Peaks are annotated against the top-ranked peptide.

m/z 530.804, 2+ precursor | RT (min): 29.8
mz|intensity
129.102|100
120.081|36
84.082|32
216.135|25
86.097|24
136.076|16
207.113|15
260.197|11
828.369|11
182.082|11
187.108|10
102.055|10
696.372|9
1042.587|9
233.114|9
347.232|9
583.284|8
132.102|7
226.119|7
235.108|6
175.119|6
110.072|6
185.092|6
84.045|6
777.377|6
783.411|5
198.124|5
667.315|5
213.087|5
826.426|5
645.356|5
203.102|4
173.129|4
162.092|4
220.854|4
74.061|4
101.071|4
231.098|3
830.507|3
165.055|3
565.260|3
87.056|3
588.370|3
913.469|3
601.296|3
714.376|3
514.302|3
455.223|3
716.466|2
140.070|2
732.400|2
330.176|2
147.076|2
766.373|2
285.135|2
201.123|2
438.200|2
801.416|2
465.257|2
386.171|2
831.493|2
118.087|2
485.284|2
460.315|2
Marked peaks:
y1 +L: 132.102
y2 +K: 260.197
y3 +S: 347.232
y4 +I: 460.315
y5 +Q: 588.370
y6 +K: 716.466
y7 +N: 830.507
b2 +ET: 231.098
b5 +NKQ: 601.296
b6 +I: 714.376
b7 +S: 801.416
b8++ +K: 465.257
b2-H2O: 213.087
b4-H2O: 455.223
b5-H2O: 583.284
b6-H2O: 696.372
b7-H2O: 783.411
a1: 102.055
a2: 203.102
T immonium: 74.061
E-H2O immonium: 84.045
K-NH3 immonium: 84.082
L/I immonium: 86.097
N immonium: 87.056
Q immonium: 101.071
Rank 1: ETNKQISKL 99%
Mods: none
Formula: C45H81N13O16
Monoisotopic mass: 1059.5924 Da
Intensity explained: 32%
Bonds covered: 7 of 8
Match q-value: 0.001
Protein match: Myotubularin (MTM1, Q13496)
Residues whose order the peaks leave open: E1-T2

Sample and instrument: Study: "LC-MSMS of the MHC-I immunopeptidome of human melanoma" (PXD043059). The sample was obtained from Homo sapiens. Sample conditions: extract: MHC class I immunoprecipitated peptides. Was there a digestion step? No, the peptides were measured without protease treatment. Acquired on orbitrap.